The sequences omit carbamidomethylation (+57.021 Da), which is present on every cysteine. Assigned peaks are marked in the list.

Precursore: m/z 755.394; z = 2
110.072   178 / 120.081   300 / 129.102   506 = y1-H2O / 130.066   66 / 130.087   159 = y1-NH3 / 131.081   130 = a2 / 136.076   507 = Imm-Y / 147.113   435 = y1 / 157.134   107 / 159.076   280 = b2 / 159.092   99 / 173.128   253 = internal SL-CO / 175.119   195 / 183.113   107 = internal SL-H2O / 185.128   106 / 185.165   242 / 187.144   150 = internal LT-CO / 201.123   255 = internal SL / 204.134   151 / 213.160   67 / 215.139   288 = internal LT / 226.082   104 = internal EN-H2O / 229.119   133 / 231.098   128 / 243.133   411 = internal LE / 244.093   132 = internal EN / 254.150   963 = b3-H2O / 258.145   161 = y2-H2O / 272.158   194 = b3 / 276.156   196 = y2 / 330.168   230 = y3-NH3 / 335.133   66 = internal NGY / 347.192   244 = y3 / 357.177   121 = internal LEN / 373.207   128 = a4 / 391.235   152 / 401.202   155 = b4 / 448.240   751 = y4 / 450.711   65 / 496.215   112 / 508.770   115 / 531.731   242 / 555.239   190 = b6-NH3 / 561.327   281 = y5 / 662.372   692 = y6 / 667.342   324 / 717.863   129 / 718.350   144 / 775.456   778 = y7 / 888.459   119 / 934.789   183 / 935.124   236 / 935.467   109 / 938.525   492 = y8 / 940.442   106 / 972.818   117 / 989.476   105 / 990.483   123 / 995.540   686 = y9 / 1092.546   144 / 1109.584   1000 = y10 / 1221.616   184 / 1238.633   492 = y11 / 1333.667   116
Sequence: ASLENGYLTITAEK [0.99]
Modifications: none; Chemical formula: C66H108N16O24; Share of listed intensity explained: 72%; Bond coverage: 12 of 13; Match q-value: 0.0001; Precursor neutral mass: 1508.773 Da; Order not shown by the fragments: A1-S2

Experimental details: The digest was prepared with trypsin.